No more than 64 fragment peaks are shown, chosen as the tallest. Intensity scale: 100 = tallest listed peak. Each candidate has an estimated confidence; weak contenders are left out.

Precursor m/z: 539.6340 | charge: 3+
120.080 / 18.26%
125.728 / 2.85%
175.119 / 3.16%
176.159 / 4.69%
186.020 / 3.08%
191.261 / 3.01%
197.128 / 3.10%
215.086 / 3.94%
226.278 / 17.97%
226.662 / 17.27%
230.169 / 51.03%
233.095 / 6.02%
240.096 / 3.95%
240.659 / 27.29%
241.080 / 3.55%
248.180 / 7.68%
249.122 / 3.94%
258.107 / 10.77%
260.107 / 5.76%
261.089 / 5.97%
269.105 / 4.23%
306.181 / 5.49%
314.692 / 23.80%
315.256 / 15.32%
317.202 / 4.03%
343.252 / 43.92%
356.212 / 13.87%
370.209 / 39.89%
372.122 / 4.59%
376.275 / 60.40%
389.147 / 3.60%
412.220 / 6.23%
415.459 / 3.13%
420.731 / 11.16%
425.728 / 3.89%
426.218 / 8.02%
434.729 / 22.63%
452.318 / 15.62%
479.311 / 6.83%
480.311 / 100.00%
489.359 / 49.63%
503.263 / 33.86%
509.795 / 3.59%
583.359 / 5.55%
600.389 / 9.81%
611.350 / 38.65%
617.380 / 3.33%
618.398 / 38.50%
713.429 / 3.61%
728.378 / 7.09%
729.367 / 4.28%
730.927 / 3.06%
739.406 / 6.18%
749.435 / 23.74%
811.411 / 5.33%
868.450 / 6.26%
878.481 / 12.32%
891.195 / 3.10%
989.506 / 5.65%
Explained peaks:
376.28,y1 +K[TMT6plex]
489.36,y2 +L
618.40,y3 +E
749.44,y4 +M
878.48,y5 +E
343.25,b1 +[TMT6plex]-I
480.31,b2 +H
240.66,b2 2+
611.35,b3 +M
306.18,b3 2+
739.41,b4 +Q
370.21,b4 2+
868.45,b5 +E
434.73,b5 2+
600.39,y3-H2O
989.51,y6-NH3
425.73,b5-H2O 2+
426.22,b5-NH3 2+
315.26,a1
452.32,a2
583.36,a3
233.10,EM-CO internal
240.10,QE-H2O internal
258.11,QE internal
260.11,MQ internal
261.09,EM internal
269.11,HM internal
389.15,MQE internal
230.17,whole tag
Candidate: [TMT6plex]-IHMQEMELK[TMT6plex]
Certainty: 0.99
Mods: a TMT 6/10/11-plex tag on the N-terminus and a TMT 6/10/11-plex tag on K9 | Monoisotopic mass: 1615.8832 Da | Precursor mass error: -1.8 ppm | Matched intensity: 73% | Bond coverage: 8 of 8 | Protein: RalBP1-associated Eps domain-containing protein 1 (REPS1, Q96D71) | Species: Homo sapiens | Precursor neutral mass: 1615.880 Da

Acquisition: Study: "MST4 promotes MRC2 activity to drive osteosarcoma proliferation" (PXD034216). Sample source (organism): Homo sapiens. The digestion used trypsin. How were the spectra acquired? On Orbitrap Fusion, using HCD.